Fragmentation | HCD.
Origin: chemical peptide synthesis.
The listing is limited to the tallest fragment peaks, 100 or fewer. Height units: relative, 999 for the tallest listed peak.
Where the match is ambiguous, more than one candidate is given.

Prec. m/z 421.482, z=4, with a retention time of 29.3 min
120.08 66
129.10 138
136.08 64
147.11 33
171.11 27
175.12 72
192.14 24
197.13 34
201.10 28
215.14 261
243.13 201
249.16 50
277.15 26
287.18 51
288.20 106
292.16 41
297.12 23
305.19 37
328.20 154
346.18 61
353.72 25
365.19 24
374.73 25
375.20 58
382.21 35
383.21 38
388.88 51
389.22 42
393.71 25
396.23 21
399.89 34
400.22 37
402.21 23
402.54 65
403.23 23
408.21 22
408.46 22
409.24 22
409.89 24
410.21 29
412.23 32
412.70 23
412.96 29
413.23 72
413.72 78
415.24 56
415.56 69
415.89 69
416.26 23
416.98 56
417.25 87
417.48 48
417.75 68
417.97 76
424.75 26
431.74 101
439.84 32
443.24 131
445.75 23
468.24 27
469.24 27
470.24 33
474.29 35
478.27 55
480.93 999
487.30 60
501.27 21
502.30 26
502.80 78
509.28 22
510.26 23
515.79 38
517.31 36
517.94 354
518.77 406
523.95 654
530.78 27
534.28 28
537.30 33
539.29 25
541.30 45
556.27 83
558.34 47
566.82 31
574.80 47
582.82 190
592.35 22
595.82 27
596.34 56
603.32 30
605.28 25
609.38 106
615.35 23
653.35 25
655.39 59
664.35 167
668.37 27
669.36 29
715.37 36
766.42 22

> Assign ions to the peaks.
136.08 -> Imm-Y, 175.12 -> y(1), 215.14 -> a(2), 243.13 -> b(2), 249.16 -> internal IY-CO, 277.15 -> internal IY, 288.20 -> y(2), 292.16 -> internal YK, 346.18 -> y(8)+++, 388.88 -> y(9)+++, 389.22 -> internal YKP, 416.98 -> precursor-H2O++++, 443.24 -> y(10)+++, 470.24 -> y(7)++, 480.93 -> y(11)+++, 501.27 -> b(4)-H2O, 518.77 -> y(8)++, 523.95 -> y(12)+++, 582.82 -> y(9)++, 664.35 -> y(10)++

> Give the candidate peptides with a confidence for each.
LEIYKPTARYC[+57.0215]IR (confidence 0.99)

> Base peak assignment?
That peak, m/z 480.93, is y(11)+++: the last 11 residues (IYKPTARYCIR), charge 3+.

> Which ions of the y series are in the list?
y1, y2, y7, y8, y9, y10, y11 and y12.

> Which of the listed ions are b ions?
b2.